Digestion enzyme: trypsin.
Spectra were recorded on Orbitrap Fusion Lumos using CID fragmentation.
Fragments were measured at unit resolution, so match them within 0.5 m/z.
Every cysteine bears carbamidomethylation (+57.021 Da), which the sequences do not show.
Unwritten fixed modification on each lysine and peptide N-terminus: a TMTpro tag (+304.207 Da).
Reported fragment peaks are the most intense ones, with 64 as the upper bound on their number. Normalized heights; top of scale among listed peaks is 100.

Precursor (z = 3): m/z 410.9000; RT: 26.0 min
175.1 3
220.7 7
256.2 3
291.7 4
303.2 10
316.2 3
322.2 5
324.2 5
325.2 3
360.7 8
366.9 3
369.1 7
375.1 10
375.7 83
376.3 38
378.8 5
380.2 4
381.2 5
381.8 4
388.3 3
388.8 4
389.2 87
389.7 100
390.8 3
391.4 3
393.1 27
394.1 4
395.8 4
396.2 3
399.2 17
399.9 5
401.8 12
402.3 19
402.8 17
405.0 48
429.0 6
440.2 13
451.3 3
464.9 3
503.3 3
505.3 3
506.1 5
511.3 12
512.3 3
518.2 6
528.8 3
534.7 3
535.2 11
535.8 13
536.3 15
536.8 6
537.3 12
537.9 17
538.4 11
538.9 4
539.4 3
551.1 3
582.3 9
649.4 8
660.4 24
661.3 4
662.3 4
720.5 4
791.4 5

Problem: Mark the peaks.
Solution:
- y1+, 175.1
- y3+, 303.2
- y4+, 440.2
- y5+, 511.3
- y5++, 256.2
- y6+, 582.3
- y6++, 291.7
- b3+, 536.3
- b4+, 649.4
- b5+, 720.5
- b5++, 360.7
- b6+, 791.4
- b6++, 396.2
- b7++, 464.9
- b9++, 528.8
- precursor-H2O+++, 405.0
- y5+ M+1, 512.3

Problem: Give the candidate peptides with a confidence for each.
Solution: GSSLAAHGAR
Posterior probability: 99%
Alternative assignments: none close

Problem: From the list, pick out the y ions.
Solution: y1, y3, y4, y5 and y6.